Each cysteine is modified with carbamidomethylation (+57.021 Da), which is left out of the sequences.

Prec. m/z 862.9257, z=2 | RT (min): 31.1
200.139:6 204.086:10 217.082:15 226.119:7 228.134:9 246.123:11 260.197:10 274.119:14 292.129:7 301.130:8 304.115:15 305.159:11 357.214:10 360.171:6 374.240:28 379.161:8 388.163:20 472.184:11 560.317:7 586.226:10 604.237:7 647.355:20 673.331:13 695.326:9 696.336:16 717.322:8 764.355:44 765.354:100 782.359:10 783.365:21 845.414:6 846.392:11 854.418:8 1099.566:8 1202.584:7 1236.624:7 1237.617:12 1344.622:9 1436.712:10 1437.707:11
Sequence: CKAEHDQLLLNYAK with a sodium ion in place of a proton (+21.982 Da); the site is not settled
Reliability: about even, 40%
Observed mass: 1723.837 Da
Fragment annotation: 1437.707 = y12 iso1 | 472.184 = b4-NH3 | 1436.712 = y12 | 1344.622 = b11 | 1099.566 = y9 | 1236.624 = y10 | 200.139 = y2-H2O

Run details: The biological source of the sample is Homo sapiens. Sample conditions: material: cells (anti-HA immunoprecipitate); genotype: HA-iRhom2 wild type; treatment: GFP control; medium: DMEM high glucose with 10% FBS; extract: anti-HA pull-down, on-bead tryptic digest. Proteolytic enzyme: trypsin. Tandem mass spectra were obtained on Q Exactive by means of HCD fragmentation.